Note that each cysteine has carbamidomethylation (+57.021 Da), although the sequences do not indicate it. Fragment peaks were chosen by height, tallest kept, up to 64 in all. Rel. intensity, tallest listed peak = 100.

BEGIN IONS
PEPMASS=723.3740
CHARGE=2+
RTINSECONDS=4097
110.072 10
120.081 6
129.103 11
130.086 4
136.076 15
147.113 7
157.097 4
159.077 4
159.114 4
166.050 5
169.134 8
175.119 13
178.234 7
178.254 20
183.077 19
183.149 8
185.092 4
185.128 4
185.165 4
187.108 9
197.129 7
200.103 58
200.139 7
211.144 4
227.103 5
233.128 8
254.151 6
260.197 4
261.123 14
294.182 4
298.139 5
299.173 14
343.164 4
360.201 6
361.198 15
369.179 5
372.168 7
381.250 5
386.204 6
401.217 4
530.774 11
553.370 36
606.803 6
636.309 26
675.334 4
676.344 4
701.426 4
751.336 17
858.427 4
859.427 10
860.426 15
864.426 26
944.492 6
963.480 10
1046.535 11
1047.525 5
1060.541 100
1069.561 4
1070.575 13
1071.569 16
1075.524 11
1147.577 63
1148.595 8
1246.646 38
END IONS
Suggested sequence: AQVSPVLN[Deamidated]FENAR
Confidence: 0.99
Modified residues: deamidation on N8
Chemical formula: C63H100N18O21
Theoretical neutral mass: 1444.7310 Da
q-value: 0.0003
Observed mass: 1444.733 Da
Assigned peaks:
  1060.541 y9+
  1147.577 y10+
  200.103 b2+
  1246.646 y11+
  636.309 y5+
  864.426 y7+
  183.077 b2-NH3+
  751.336 y6+
  299.173 b3+
  175.119 y1+
  530.774 y9++
  963.480 y8+
  187.108 int VS
  169.134 int PV-CO
  197.129 int PV
  120.081 immonium F
  386.204 b4+
  360.201 y3+
  369.179 b4-NH3+
  185.092 int SP
  157.097 int SP-CO
  159.114 int VS-CO

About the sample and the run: This one is from Moorella thermoacetica ATCC 39073. Sample conditions: strain: ATCC 39073. Cleaved with trypsin. Acquired on Orbitrap Fusion Lumos with HCD.